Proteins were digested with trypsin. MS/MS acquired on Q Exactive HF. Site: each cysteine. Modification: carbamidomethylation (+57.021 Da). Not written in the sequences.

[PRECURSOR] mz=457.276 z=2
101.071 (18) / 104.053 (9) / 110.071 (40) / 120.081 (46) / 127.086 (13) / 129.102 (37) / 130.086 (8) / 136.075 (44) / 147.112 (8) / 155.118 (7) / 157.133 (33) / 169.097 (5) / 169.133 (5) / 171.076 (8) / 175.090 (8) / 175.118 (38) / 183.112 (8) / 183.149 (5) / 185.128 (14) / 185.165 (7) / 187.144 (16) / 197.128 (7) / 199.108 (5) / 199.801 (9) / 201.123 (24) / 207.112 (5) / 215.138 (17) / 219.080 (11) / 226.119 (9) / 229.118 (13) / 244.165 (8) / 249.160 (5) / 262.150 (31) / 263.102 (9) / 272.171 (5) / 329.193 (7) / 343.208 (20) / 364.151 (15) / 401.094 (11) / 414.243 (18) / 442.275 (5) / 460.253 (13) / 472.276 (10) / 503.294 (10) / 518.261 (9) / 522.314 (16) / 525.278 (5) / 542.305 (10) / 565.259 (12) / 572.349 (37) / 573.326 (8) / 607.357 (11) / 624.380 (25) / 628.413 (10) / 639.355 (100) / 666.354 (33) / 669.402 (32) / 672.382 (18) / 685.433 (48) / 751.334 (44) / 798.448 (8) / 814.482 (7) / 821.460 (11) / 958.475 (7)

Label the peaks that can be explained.
685.433 = y(6); 175.118 = y(1); 572.349 = y(5); 201.123 = a(2); 101.071 = Imm-Q; 229.118 = b(2); 814.482 = y(7)

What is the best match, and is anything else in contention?
VEIGVLQR
Probability correct: 95%
Probably co-isolated: IENLLPGR/2 at m/z 456.27, with 329.193 = y(3); 442.275 = y(4); 669.402 = y(6); 798.448 = y(7)